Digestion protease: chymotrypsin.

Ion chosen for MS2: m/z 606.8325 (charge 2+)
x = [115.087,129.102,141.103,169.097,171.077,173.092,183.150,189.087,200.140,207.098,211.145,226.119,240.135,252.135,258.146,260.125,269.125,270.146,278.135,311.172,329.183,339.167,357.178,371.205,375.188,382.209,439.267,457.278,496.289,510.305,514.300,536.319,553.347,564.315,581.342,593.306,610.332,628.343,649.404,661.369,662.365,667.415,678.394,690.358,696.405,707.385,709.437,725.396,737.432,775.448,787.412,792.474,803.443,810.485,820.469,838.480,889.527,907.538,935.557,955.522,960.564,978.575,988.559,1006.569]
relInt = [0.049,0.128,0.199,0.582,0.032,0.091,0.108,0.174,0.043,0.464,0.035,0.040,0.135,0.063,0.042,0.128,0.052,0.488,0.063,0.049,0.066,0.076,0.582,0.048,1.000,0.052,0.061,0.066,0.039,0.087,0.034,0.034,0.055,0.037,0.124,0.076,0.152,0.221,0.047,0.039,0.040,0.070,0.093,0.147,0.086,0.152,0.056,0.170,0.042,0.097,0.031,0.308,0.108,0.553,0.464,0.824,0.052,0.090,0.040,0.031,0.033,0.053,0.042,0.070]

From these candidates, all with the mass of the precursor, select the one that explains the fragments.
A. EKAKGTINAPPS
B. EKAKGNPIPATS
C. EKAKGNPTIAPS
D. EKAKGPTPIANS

Which one? B, EKAKGNPIPATS. Count of matched b and y ions: 5 for A, 12 for B, 7 for C and 5 for D.

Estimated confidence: 99%
Explained peaks: 141.103 = internal PA-CO, 169.097 = internal PA, 173.092 = internal AT, 183.150 = internal PI-CO, 189.087 = y2-H2O, 200.140 = internal KA, 207.098 = y2, 211.145 = internal PI, 240.135 = b2-H2O, 252.135 = internal PAT-H2O, 258.146 = b2, 260.125 = y3-H2O, 269.125 = internal GNP, 270.146 = internal PAT, 278.135 = y3, 311.172 = b3-H2O, 329.183 = b3, 357.178 = y4-H2O, 371.205 = internal AKGN, 375.188 = y4, 382.209 = internal GNPI, 439.267 = b4-H2O, 457.278 = b4, 496.289 = b5-H2O, 514.300 = b5, 610.332 = b6-H2O, 628.343 = b6, 707.385 = b7-H2O, 725.396 = b7, 810.485 = a8, 820.469 = b8-H2O, 838.480 = b8, 955.522 = y10, 978.575 = a10, 988.559 = b10-H2O, 1006.569 = b10